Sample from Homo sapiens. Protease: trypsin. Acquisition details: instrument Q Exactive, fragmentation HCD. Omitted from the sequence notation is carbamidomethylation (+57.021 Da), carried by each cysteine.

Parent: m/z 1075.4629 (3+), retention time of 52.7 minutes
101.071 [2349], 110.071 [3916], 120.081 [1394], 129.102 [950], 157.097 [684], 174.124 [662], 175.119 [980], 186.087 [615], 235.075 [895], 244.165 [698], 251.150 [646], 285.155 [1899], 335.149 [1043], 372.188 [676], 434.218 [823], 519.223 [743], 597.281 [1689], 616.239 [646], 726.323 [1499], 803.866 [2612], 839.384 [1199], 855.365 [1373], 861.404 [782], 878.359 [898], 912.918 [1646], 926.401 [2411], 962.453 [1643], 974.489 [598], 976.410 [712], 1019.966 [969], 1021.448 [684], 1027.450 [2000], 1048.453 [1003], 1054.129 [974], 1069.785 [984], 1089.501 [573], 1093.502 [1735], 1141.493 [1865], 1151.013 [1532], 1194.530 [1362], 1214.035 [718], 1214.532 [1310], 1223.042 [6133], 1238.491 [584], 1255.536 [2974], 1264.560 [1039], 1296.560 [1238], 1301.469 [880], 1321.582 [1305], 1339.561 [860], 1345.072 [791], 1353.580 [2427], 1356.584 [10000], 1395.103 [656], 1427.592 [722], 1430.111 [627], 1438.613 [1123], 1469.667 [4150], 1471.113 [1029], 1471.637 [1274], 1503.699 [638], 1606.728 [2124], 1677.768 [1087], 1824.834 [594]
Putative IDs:
* VGQSM[+15.9949]NM[+15.9949]GSDFDVFAHITNNTAEEYVCR, 0.99
Modified residues: oxidation on M5 and oxidation on M7 | Elemental formula: C134H202N38O49S3 | Error: +0.7 ppm | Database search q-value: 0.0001 | Protein's organism: Homo sapiens | Measured neutral mass: 3223.367 Da
Fragment matches: 101.071 is immonium Q | 110.071 is immonium H | 120.081 is immonium F | 129.102 is a2 | 157.097 is b2 | 175.119 is y1 | 186.087 is int(GQ) | 235.075 is int(SM[+15.9949]) | 251.150 is int(HI) | 285.155 is b3 | 335.149 is y2 | 372.188 is b4 | 434.218 is y3 | 519.223 is b5 | 597.281 is y4 | 616.239 is b6-17 | 726.323 is y5 | 803.866 is y13(2+) | 839.384 is y14(2+) | 855.365 is y6 | 878.359 is b16(2+) | 912.918 is y15(2+) | 926.401 is y7 | 962.453 is y16(2+) | 976.410 is b18-18(2+) | 1019.966 is y17(2+) | 1027.450 is y8 | 1054.129 is precursor-64(3+) | 1069.785 is precursor-17(3+) | 1093.502 is y18(2+) | 1141.493 is y9 | 1151.013 is y19(2+) | 1194.530 is y20(2+) | 1214.035 is y21-18(2+) | 1214.532 is y21-17(2+) | 1223.042 is y21(2+) | 1255.536 is y10 | 1264.560 is y22-64(2+) | 1296.560 is y22(2+) | 1301.469 is b12 | 1321.582 is y23-64(2+) | 1339.561 is y11-17 | 1345.072 is y23-17(2+) | 1353.580 is y23(2+) | 1356.584 is y11 | 1469.667 is y12 | 1606.728 is y13 | 1677.768 is y14 | 1824.834 is y15